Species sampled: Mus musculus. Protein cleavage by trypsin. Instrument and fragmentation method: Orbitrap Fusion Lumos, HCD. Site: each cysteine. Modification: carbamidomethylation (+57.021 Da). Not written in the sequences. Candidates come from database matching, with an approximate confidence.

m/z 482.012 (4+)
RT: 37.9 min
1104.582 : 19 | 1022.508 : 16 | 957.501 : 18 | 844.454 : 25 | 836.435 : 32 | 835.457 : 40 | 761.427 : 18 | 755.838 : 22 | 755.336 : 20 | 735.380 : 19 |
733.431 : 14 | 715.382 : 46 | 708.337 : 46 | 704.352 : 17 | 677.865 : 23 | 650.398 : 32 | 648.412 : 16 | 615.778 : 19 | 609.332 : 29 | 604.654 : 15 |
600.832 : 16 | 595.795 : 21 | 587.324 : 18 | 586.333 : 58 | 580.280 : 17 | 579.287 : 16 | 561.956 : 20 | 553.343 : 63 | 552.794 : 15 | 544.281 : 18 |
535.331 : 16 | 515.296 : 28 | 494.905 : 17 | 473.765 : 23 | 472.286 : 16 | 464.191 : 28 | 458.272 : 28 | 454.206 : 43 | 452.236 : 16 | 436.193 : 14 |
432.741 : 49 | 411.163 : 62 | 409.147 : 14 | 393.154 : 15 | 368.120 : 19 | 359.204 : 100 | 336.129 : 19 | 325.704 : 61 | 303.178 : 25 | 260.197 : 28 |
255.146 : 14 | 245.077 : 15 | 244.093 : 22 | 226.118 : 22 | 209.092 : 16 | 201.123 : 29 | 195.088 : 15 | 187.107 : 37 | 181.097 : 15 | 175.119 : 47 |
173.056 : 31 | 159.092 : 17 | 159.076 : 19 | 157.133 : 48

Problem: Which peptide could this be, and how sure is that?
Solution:
#1 IKVDN(deam)HLFNKENLPSR, probability 95%

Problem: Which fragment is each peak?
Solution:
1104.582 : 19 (y9) | 1022.508 : 16 (none) | 957.501 : 18 (y8) | 844.454 : 25 (none) | 836.435 : 32 (none) | 835.457 : 40 (none) | 761.427 : 18 (none) | 755.838 : 22 (none) | 755.336 : 20 (none) | 735.380 : 19 (y12²⁺) |
733.431 : 14 (none) | 715.382 : 46 (y6) | 708.337 : 46 (none) | 704.352 : 17 (none) | 677.865 : 23 (y11²⁺) | 650.398 : 32 (none) | 648.412 : 16 (none) | 615.778 : 19 (none) | 609.332 : 29 (y10²⁺) | 604.654 : 15 (y15³⁺) |
600.832 : 16 (y10-NH3²⁺) | 595.795 : 21 (none) | 587.324 : 18 (none) | 586.333 : 58 (y5) | 580.280 : 17 (none) | 579.287 : 16 (none) | 561.956 : 20 (y14³⁺) | 553.343 : 63 (none) | 552.794 : 15 (y9²⁺) | 544.281 : 18 (y9-NH3²⁺) |
535.331 : 16 (none) | 515.296 : 28 (none) | 494.905 : 17 (none) | 473.765 : 23 (none) | 472.286 : 16 (y4) | 464.191 : 28 (none) | 458.272 : 28 (none) | 454.206 : 43 (none) | 452.236 : 16 (none) | 436.193 : 14 (none) |
432.741 : 49 (none) | 411.163 : 62 (none) | 409.147 : 14 (none) | 393.154 : 15 (none) | 368.120 : 19 (internal DN(deam)H) | 359.204 : 100 (y3) | 336.129 : 19 (none) | 325.704 : 61 (none) | 303.178 : 25 (none) | 260.197 : 28 (none) |
255.146 : 14 (none) | 245.077 : 15 (none) | 244.093 : 22 (none) | 226.118 : 22 (none) | 209.092 : 16 (none) | 201.123 : 29 (none) | 195.088 : 15 (none) | 187.107 : 37 (none) | 181.097 : 15 (none) | 175.119 : 47 (y1) |
173.056 : 31 (none) | 159.092 : 17 (none) | 159.076 : 19 (none) | 157.133 : 48 (none)